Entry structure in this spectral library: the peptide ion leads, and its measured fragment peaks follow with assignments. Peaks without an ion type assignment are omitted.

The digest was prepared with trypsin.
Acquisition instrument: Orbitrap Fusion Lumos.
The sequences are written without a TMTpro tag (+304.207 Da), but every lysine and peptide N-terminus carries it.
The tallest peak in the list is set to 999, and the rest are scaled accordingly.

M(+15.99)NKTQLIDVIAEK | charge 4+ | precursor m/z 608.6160
    451.320[999] (y1)
    784.951[794] (b8 2+)
    614.355[549] (b5 2+)
    651.399[505] (y3)
    670.895[422] (b6 2+)
    499.802[321] (b3 2+)
    305.214[238] (tag ion)
    550.323[234] (b4 2+)
    834.485[192] (b9 2+)
Confidence: high, 99%

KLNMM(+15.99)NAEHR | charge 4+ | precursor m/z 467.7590
    482.825[999] (b3 2+)
    548.346[311] (b4 2+)
    369.262[303] (b1 2+)
    425.804[282] (b2 2+)
    626.299[271] (y5)
    312.177[251] (y2)
    512.256[153] (y4)
    441.220[137] (y3)
    175.119[93] (y1)
    709.333[70] (y6-CH4SO)
    609.273[69] (y5-NH3)
    621.863[54] (b5 2+)
    110.071[52] (H immonium)
    678.883[40] (b6 2+)
    295.151[35] (y2-NH3)
    773.336[35] (y6)
    305.215[34] (tag ion)
    228.134[24] (internal LN)
Confidence: high, 98%

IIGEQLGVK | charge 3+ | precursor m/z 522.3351
    451.319[999] (y1)
    607.409[632] (y3)
    418.298[483] (b1)
    845.504[432] (b5)
    717.444[410] (b4)
    531.382[376] (b2)
    305.213[337] (tag ion)
    588.404[301] (b3)
Confidence: high, 99%

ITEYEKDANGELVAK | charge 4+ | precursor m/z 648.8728
    522.356[999] (y2)
    929.985[538] (b11 2+)
    451.319[407] (y1)
    744.414[344] (b7 2+)
    621.424[344] (y3)
    686.900[247] (b6 2+)
    779.932[229] (b8 2+)
    865.464[142] (b10 2+)
    836.954[140] (b9 2+)
    418.298[127] (b1)
    921.473[114] (b11-NH3 2+)
    811.450[114] (b4)
    986.527[111] (b12 2+)
    136.075[108] (Y immonium)
    734.509[99] (y4)
    548.335[79] (internal KD)
    305.213[69] (tag ion)
    519.345[61] (b2)
    677.379[53] (internal EKD)
    301.114[47] (internal DAN)
    187.071[42] (internal DA)
    677.896[41] (b6-H2O 2+)
    501.335[39] (b2-H2O)
    735.407[39] (b7-H2O 2+)
    856.457[38] (b10-H2O 2+)
Confidence: high, 99%